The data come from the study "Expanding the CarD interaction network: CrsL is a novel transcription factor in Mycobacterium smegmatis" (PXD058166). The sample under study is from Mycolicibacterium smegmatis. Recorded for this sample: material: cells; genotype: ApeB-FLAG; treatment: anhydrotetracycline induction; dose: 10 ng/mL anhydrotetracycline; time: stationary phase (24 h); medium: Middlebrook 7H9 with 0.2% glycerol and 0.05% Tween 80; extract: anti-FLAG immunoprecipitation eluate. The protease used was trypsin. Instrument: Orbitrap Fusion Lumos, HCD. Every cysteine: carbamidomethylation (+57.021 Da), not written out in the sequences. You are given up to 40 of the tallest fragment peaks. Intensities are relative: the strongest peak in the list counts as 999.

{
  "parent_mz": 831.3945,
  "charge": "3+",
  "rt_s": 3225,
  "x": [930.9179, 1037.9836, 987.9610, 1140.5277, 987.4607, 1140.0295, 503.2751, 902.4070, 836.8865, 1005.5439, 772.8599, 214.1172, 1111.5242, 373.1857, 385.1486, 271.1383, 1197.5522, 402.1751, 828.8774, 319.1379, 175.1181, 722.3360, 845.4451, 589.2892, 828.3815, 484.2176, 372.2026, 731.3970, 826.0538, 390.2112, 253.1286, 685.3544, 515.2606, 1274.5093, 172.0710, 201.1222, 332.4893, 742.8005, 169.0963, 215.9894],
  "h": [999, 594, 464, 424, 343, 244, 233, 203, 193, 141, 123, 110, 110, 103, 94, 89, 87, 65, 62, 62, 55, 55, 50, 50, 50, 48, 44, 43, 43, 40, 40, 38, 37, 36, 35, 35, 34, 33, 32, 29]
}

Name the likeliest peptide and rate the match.
VNGFTIGMQTCYDLRFPETSR 0.99

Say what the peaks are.
m/z 172.07: internal-NG
m/z 175.12: y1
m/z 214.12: b2
m/z 253.13: b3-H2O
m/z 271.14: b3
m/z 319.14: internal-NGF
m/z 503.28: y8++
m/z 589.29: y5
m/z 722.34: y11++
m/z 772.86: y12++
m/z 828.38: y13-NH3++
m/z 828.88: y13-NH3++ iso1
m/z 836.89: y13++
m/z 902.41: y14++
m/z 930.92: y15++
m/z 987.46: y16++
m/z 987.96: y16++ iso1
m/z 1005.54: y8
m/z 1037.98: y17++
m/z 1111.52: y18++
m/z 1140.03: y19++
m/z 1140.53: y19++ iso1

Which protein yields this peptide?
Nitrilase/cyanide hydratase and apolipoprotein N-acyltransferase (MSMEG_3347, A0QXL6), residues 140 to 160.

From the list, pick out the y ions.
y1, y5, y8, y11, y12, y13, y14, y15, y16, y17, y18 and y19.

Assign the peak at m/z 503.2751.
The annotation at m/z 503.2751 is y8++, which stands for the last 8 residues (LRFPETSR), charge 2+.